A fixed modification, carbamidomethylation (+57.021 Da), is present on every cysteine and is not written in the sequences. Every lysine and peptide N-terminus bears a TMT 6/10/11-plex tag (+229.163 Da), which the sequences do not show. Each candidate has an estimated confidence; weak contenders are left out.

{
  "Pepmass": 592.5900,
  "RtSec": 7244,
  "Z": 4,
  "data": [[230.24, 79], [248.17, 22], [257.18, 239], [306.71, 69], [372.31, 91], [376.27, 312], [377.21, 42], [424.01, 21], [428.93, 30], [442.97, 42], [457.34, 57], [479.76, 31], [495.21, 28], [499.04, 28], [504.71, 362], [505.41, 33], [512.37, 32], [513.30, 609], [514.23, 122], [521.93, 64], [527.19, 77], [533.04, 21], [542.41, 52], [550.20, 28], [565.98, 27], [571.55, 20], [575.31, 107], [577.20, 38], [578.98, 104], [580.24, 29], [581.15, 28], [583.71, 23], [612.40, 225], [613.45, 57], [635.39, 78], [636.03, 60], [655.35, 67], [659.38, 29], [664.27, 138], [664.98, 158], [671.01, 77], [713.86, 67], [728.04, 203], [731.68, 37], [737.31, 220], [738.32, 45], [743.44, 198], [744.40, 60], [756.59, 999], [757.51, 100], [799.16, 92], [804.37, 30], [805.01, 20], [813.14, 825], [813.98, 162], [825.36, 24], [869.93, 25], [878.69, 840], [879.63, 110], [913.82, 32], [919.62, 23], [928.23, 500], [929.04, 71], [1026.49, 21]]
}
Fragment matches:
376.27: y1
513.30: y2
257.18: y2 2+
612.40: y3
743.44: y4
372.31: y4 2+
578.98: b5 2+
664.27: b7 2+
756.59: b9 2+
813.14: b10 2+
878.69: b11 2+
928.23: b12 2+
664.98: b13 3+
728.04: y11 2+ or b8 2+
377.21: y1 iso1
514.23: y2 iso1
613.45: y3 iso1
744.40: y4 iso1
Assignment: YYKENLGQGIMVHK 0.99
Mods: only the fixed ones
Monoisotopic mass: 2366.3389 Da
Matched intensity: 68%
Bonds covered: 7 of 13
Order not fixed by the main ion series: Y1-N5, L6-G7, Q8-G9

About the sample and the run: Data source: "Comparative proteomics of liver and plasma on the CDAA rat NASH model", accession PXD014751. In terms of species, the sample is from Rattus norvegicus. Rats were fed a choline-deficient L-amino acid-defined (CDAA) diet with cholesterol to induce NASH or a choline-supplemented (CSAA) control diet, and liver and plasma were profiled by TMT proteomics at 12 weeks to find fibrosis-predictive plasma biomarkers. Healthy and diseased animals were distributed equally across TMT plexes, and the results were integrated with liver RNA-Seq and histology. Recorded for this sample: strain: Han Wistar (RjHan:WI); time: 12 weeks on diet; diet: CDAA and CSAA animals mixed in one TMT plex. Cleaved with trypsin. Fragmentation was carried out by CID, with Orbitrap Fusion Lumos as the instrument. MS2 resolution: low (0.5 m/z tolerance).